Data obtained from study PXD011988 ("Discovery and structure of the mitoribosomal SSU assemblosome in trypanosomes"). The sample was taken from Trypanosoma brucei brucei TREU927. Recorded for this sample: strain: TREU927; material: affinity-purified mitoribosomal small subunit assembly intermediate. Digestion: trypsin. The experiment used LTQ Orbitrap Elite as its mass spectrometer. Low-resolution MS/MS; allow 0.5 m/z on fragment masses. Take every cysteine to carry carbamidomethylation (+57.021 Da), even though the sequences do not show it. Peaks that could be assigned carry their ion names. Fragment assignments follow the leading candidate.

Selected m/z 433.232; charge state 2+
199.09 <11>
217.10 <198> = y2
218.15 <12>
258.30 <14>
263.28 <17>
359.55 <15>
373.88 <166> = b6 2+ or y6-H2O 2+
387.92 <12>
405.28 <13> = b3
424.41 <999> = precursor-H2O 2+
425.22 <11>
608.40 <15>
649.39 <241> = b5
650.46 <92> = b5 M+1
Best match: TRFPFPT
Certainty: 98%
Also possible: none
Molecular formula: C42H60N10O10; Calculated monoisotopic mass: 864.4494 Da; Protein: Uncharacterized protein (Tb04.3I12.370, Q583E9); Protein positions: 178-184; Stretches of unproven order: T1-F3, P4-F5, P6-T7